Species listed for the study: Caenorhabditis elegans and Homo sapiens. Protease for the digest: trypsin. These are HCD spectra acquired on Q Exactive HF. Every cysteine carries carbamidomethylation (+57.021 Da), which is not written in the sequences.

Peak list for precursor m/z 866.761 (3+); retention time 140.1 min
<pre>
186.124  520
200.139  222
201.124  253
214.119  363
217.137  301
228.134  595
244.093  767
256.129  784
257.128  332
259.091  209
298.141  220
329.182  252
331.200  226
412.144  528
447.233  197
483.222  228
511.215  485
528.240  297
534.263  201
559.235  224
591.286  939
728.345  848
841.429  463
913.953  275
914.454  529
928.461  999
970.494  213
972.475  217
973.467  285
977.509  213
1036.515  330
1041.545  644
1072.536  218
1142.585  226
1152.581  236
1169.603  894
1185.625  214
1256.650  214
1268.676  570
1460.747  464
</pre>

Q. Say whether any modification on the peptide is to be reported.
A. No reportable modification.

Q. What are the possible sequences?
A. GDAANVMIGADDSLVQLSLHGSGTNR (99%)

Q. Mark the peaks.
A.
internal NV-28: 186.124
internal VQ-28: 200.139
internal SL: 201.124
internal NV: 214.119
internal VQ: 228.134
b_3: 244.093
internal QLS: 329.182
b_5-17: 412.144
y_4: 447.233
b_6-17: 511.215
b_6: 528.240
y_5: 534.263
y_6: 591.286
y_7: 728.345
y_8: 841.429
y_18(2+): 913.953
y_18(2+) isotope: 914.454
y_9: 928.461
y_19(2+): 970.494
y_10: 1041.545
y_11-17: 1152.581
y_11: 1169.603
y_12: 1268.676

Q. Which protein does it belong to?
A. Low-density lipoprotein receptor-related protein (lrp-1, Q04833, Caenorhabditis elegans), residues 4179 to 4204.

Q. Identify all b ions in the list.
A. b3 and b6.

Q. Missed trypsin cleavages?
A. There are none.

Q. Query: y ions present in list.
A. y4, y5, y6, y7, y8, y9, y10, y11, y12, y18 and y19.